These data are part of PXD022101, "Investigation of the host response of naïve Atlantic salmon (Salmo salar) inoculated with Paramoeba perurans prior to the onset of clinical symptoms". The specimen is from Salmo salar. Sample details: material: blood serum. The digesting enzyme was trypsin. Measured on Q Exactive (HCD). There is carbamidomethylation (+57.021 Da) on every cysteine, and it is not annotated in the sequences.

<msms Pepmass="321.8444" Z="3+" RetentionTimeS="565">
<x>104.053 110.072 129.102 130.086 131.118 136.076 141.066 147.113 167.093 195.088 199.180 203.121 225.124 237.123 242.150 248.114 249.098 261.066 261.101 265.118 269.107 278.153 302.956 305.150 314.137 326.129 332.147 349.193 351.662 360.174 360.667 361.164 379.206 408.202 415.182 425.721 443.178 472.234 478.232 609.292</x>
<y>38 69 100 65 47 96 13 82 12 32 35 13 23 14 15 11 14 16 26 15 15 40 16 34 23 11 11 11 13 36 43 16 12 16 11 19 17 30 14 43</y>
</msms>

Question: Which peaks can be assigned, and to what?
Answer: y1-18 (129.102), y1 (147.113), imm H (110.072), y1-17 (130.086), y5 (609.292), y6-17^2 (360.667), y2 (278.153), imm M (104.053), a2 (199.180), y5^2 (305.150), HG internal (195.088), y4 (472.234), y7^2 (425.721), HM internal (269.107), LQ internal (242.150), HG-28 internal (167.093), LQH internal (379.206), HGH internal (332.147), GHM internal (326.129)

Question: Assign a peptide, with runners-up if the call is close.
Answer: ILQHGHMK (near certain)

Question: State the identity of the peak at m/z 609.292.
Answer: m/z 609.292: y5, the last 5 residues (HGHMK), charge 1+.

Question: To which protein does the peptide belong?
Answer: Alpha-2-macroglobulin (LOC106612537, A0ABM3FAY5), residues 519 to 526 (other genes whose proteins hold it: 2).

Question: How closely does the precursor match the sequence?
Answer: Theoretical m/z 321.8446; mass error -0.7 ppm.

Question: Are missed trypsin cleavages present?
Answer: Zero.